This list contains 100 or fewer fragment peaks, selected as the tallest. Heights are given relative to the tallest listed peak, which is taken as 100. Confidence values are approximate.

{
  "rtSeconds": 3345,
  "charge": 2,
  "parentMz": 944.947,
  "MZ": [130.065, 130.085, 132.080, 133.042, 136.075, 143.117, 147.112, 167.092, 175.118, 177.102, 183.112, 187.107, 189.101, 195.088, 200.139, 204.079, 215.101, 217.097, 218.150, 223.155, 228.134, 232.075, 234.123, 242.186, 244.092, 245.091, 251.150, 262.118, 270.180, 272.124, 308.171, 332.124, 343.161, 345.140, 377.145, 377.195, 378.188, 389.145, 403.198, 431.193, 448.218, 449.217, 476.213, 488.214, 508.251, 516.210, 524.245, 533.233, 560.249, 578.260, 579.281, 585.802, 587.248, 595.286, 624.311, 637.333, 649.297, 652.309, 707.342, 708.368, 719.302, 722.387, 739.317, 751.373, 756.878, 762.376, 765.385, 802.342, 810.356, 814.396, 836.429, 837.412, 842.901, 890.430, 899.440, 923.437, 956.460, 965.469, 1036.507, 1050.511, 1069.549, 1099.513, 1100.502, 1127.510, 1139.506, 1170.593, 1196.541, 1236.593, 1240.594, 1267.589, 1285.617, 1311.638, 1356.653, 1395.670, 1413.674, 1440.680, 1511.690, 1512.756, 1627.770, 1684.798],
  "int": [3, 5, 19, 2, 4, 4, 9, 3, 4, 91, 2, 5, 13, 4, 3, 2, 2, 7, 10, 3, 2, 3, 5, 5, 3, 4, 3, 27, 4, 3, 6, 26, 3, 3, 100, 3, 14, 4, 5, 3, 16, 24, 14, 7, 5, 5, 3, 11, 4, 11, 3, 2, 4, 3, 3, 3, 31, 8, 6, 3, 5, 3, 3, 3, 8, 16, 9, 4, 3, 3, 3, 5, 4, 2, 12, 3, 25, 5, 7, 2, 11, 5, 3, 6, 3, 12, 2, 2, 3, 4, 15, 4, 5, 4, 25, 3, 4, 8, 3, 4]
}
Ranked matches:
1) (cam)-FGDVGADTLGHIAEAC(cam)AK: moderate
Neutral mass: 1887.879 Da
Fragment annotation: 377.15 [b_3]; 177.10 [a_1]; 649.30 [y_6]; 262.12 [b_2]; 956.46 [y_9]; 1413.67 [y_14]; 449.22 [y_4]; 762.38 [y_7]; 448.22 [a_4]; 1285.62 [y_12]; 476.21 [b_4]; 899.44 [y_8]; 1170.59 [y_11]; 1069.55 [y_10]; 533.23 [b_5]; 578.26 [y_5]; 218.15 [y_2]; 147.11 [y_1]; 756.88 [y_15++]; 1512.76 [y_15]; 707.34 [y_14++]; 1127.51 [b_11]; 308.17 [int. LGH]; 1356.65 [y_13]; 130.09 [y_1-NH3]; 719.30 [b_7]; 187.11 [int. DV-CO]; 234.12 [a_2]; 1099.51 [a_11]; 1684.80 [y_17]; 1395.67 [y_14-H2O]; 802.34 [b_8-H2O]; 842.90 [y_17++]; 560.25 [y_5-H2O]; 1311.64 [b_13]; 195.09 [int. GH]; 232.08 [int. AC(cam)]; 1440.68 [b_14]; 272.12 [int. GDV]; 1240.59 [b_12]; 251.15 [int. HI]; 814.40 [y_16++]; 223.16 [int. HI-CO]; 167.09 [int. GH-CO]; 244.09 [int. GAD]; 343.16 [int. DVGA]; 345.14 [int. GADT]; 200.14 [y_2-H2O]; 1627.77 [y_16]; 228.13 [int. VGA]; 133.04 [immonium C(cam)]; 204.08 [int. AC(cam)-CO]; 215.10 [int. DV]; 585.80 [y_11++]

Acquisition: Origin (species): Escherichia coli. Protein digestion was performed with trypsin. MS2 spectra: HCD, acquired on Q Exactive.